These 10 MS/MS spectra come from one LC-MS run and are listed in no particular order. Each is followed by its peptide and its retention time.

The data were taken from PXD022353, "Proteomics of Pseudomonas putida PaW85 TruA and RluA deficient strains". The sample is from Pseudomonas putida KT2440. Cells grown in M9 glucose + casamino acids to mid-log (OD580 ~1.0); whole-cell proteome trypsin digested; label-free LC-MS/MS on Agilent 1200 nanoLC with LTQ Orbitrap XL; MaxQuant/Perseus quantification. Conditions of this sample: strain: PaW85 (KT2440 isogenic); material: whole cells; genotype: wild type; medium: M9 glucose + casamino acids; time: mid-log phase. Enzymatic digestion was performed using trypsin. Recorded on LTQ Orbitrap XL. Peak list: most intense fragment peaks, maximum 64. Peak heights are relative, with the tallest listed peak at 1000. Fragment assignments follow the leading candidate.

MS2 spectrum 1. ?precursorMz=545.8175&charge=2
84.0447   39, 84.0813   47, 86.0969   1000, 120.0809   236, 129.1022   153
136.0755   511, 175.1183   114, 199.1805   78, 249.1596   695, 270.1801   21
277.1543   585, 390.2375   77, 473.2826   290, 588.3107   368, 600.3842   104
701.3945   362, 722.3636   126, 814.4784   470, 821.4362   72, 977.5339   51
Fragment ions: 86.0969 -> imm(L/I), 136.0755 -> imm(Y), 175.1183 -> y1, 249.1596 -> a2, 277.1543 -> b2, 390.2375 -> b3, 473.2826 -> y5, 588.3107 -> y6, 701.3945 -> y7, 814.4784 -> y8, 977.5339 -> y9
Proposed sequence: LYLIDGAGIR - 99%
Eluted at 153.5 min

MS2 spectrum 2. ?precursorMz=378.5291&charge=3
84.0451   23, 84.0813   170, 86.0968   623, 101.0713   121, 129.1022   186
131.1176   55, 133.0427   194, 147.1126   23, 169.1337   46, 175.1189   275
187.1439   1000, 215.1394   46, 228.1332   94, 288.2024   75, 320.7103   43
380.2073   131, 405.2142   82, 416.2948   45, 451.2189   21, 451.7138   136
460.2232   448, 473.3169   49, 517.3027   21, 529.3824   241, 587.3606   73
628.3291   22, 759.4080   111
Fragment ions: 84.0813 -> imm(K-17), 86.0968 -> imm(L/I), 133.0427 -> imm(C(cam)), 175.1189 -> y1, 187.1439 -> a2, 215.1394 -> b2, 288.2024 -> y2, 380.2073 -> y7^2+, 416.2948 -> y3, 451.2189 -> y8-18^2+, 451.7138 -> y8-17^2+, 460.2232 -> y8^2+, 473.3169 -> y4, 587.3606 -> y5, 759.4080 -> y7
Proposed sequence: TLC(cam)GDNGKLR - 99%
Eluted at 39.2 min

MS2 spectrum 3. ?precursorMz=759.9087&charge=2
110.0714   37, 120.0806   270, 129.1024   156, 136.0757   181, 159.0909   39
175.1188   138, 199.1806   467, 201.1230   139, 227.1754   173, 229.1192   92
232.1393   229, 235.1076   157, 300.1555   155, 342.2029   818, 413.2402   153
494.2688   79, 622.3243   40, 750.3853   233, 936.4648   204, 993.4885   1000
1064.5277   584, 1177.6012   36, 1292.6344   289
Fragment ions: 136.0757 -> imm(Y), 159.0909 -> imm(W), 175.1188 -> y1, 199.1806 -> a2, 201.1230 -> int. LD-28, 227.1754 -> b2, 229.1192 -> int. LD, 232.1393 -> y2, 300.1555 -> int. DLA, 342.2029 -> b3, 413.2402 -> int. LDLA, 494.2688 -> y4, 622.3243 -> y5, 750.3853 -> y6, 936.4648 -> y7, 993.4885 -> y8, 1064.5277 -> y9, 1177.6012 -> y10, 1292.6344 -> y11
Proposed sequence: LLDLAGWQQYVGR - 99%
Eluted at 208.4 min

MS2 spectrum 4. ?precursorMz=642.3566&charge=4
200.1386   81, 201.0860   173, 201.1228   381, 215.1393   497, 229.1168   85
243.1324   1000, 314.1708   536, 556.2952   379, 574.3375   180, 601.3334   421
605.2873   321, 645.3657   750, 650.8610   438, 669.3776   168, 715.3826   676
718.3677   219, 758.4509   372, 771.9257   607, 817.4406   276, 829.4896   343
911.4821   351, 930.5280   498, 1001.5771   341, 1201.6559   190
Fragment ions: 201.0860 -> int. EA, 201.1228 -> int. EV-28, 215.1393 -> a2, 229.1168 -> int. EV, 243.1324 -> b2, 314.1708 -> b3, 556.2952 -> b5, 574.3375 -> y5, 601.3334 -> y12^2+, 645.3657 -> y6, 650.8610 -> y13^2+, 669.3776 -> b6, 715.3826 -> y14^2+, 758.4509 -> y7, 771.9257 -> y15^2+, 829.4896 -> y8, 911.4821 -> b8, 930.5280 -> y9, 1001.5771 -> y10, 1201.6559 -> y12
Proposed sequence: IEALELQNLLEVAEATAIAAEARK - 99%
Eluted at 258.8 min

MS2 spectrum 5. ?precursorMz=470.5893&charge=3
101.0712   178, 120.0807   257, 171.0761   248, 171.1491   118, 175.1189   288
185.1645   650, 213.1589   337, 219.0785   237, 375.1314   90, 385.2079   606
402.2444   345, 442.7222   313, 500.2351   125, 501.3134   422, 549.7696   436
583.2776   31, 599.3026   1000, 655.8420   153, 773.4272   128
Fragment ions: 120.0807 -> imm(F), 175.1189 -> y1, 185.1645 -> a2, 213.1589 -> b2, 385.2079 -> y6^2+, 442.7222 -> y7^2+, 500.2351 -> y8^2+, 549.7696 -> y9^2+, 599.3026 -> y10^2+, 655.8420 -> y11^2+
Proposed sequence: VLVVDDSGFFRR - 99%
Further peaks fit a co-eluting peptide: DMQFLGSQVQVR, charge 3, m/z 469.91; its peaks: 375.1314 -> b3, 402.2444 -> y3, 501.3134 -> y4, 773.4272 -> y7
Eluted at 149.6 min

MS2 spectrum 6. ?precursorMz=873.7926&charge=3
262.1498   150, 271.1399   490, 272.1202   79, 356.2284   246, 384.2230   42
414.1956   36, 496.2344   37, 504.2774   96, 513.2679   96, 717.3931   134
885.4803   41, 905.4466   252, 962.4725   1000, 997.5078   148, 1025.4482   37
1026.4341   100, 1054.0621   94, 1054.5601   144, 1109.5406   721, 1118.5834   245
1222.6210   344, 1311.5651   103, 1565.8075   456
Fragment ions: 262.1498 -> y2, 271.1399 -> b3, 356.2284 -> a4, 384.2230 -> b4, 414.1956 -> int. GNIE, 496.2344 -> b5-17, 504.2774 -> y4, 513.2679 -> b5, 717.3931 -> y6, 905.4466 -> y8, 962.4725 -> y9, 997.5078 -> y18^2+, 1054.0621 -> y19^2+, 1054.5601 -> b10, 1109.5406 -> y10, 1118.5834 -> y20^2+, 1222.6210 -> y11, 1565.8075 -> y14
Proposed sequence: VGNIEIANDKPFVLFGGMNVLESR - 99%
Eluted at 224.0 min

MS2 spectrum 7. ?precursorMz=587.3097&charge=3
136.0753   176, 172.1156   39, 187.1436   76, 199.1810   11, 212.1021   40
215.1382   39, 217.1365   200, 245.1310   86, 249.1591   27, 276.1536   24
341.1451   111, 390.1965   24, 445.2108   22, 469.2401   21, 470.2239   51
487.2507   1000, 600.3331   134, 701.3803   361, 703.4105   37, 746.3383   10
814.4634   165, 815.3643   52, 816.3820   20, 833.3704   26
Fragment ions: 187.1436 -> int. IT-28, 212.1021 -> int. PN, 215.1382 -> int. IT, 217.1365 -> a2, 245.1310 -> b2, 276.1536 -> y2, 341.1451 -> int. PNE, 390.1965 -> y3, 445.2108 -> b4, 469.2401 -> y4-18, 470.2239 -> y4-17, 487.2507 -> y4, 600.3331 -> y5, 701.3803 -> y6, 746.3383 -> b7, 814.4634 -> y7, 815.3643 -> b8-18, 833.3704 -> b8
Proposed sequence: MLAESVDSLITIPNEK - 99%
Eluted at 186.1 min

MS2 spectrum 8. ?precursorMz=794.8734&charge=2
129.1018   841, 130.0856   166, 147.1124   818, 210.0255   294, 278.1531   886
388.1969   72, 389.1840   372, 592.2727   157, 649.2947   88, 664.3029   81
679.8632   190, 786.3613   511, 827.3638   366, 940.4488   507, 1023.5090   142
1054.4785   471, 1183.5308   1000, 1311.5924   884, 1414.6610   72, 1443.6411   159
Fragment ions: 129.1018 -> y1-18, 130.0856 -> y1-17, 147.1124 -> y1, 278.1531 -> y2, 388.1969 -> y3-18, 389.1840 -> y3-17, 592.2727 -> b9^2+, 649.2947 -> y5, 664.3029 -> b5, 786.3613 -> p-17^2+, 827.3638 -> b6, 940.4488 -> b7, 1183.5308 -> b9, 1311.5924 -> b10
Proposed sequence: SQREYYLNEQMK - 99%
Eluted at 80.8 min

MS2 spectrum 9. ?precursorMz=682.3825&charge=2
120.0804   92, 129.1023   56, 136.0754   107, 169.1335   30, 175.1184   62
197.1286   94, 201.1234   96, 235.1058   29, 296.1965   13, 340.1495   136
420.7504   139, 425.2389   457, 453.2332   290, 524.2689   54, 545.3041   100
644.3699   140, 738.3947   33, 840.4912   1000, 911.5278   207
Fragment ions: 175.1184 -> y1, 197.1286 -> a2, 296.1965 -> int. PVV, 340.1495 -> b3, 420.7504 -> y8^2+, 425.2389 -> a4, 453.2332 -> b4, 524.2689 -> b5, 545.3041 -> y5, 644.3699 -> y6, 840.4912 -> y8, 911.5278 -> y9
Proposed sequence: (pyro)-QLDIAPVVAEAVR - 99%
Eluted at 220.6 min

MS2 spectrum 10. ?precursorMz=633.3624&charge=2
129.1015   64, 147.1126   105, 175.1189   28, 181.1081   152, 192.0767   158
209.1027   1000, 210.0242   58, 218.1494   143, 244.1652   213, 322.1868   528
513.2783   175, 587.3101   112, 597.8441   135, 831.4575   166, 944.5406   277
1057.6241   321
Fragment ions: 129.1015 -> y1-18, 147.1126 -> y1, 181.1081 -> a2, 209.1027 -> b2, 218.1494 -> y2, 322.1868 -> b3, 597.8441 -> y10^2+, 831.4575 -> y7, 944.5406 -> y8, 1057.6241 -> y9
Proposed sequence: AHLIEKNEIAK - 99%
Eluted at 43.0 min